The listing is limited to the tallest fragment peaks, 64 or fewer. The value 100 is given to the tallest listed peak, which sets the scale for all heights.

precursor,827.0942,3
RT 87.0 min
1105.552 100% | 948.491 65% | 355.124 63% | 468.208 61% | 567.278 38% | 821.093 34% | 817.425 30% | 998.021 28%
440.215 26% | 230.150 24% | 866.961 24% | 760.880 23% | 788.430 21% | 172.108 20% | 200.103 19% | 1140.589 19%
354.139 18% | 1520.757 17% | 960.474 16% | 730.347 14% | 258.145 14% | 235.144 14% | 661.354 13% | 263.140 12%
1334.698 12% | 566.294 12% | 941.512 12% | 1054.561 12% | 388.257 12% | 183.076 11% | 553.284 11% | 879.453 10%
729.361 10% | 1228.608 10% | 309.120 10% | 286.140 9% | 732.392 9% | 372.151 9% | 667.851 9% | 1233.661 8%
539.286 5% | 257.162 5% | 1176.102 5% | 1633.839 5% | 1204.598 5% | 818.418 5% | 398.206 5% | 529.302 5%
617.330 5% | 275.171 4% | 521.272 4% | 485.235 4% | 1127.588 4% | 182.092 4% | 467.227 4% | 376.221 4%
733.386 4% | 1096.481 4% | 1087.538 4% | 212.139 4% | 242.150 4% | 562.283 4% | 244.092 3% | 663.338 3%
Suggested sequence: QAGDLVYVIGETKPEFAGSELQK
Match probability: 0.99
Calculated monoisotopic mass: 2478.2642 Da
From protein: Phosphoribosylformylglycinamidine synthase subunit PurL (purL, P12042)
Location: 575-597
Neutral mass: 2478.261 Da
Labelled peaks:
172.108	a2
182.092	b2-18
183.076	b2-17
200.103	b2
212.139	int. TK-18
230.150	int. TK
235.144	int. VY-28
242.150	int. LQ
244.092	int. AGD
257.162	y2-18
258.145	y2-17
263.140	int. VY
275.171	y2
286.140	int. GDL
354.139	b4-18
355.124	b4-17
372.151	b4
376.221	int. LVY
388.257	y3
467.227	b5-18
468.208	b5-17
485.235	b5
553.284	y10(2+)
566.294	b6-18
567.278	b6-17
617.330	y11(2+)
661.354	y6
667.851	y12(2+)
729.361	b7-18
730.347	b7-17
732.392	y7
760.880	y14(2+)
817.425	y15(2+)
821.093	p-18(3+)
866.961	y16(2+)
879.453	y8
941.512	b9-18
948.491	y17(2+)
998.021	y18(2+)
1054.561	y19(2+)
1087.538	y10-18
1105.552	y10
1127.588	b11-18
1140.589	y21(2+)
1176.102	y22(2+)
1228.608	b12-18
1233.661	y11
1334.698	y12
1520.757	y14
1633.839	y15

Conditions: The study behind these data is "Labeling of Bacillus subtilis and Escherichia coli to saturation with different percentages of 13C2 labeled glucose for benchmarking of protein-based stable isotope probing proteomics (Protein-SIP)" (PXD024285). Species listed for the study: Escherichia coli and Bacillus subtilis subsp. subtilis 6051-HGW. Cell pellets lysed in SDS/DTT buffer at 95 °C, FASP tryptic digestion; 400-800 ng peptides on C18 precolumn and 50 cm PepMap C18 column, 140 min gradient, Q Exactive Plus, MS1 resolution 70,000, data-dependent MS/MS. Sample details: strain: ATCC 6051; material: cells; medium: Bacillus minimal medium with glucose; treatment: glucose-2-13C labeling; dose: 0% 13C2 glucose (natural abundance). Enzymatic digestion was performed using trypsin. For these measurements the instrument was Q Exactive Plus and fragmentation was done by HCD.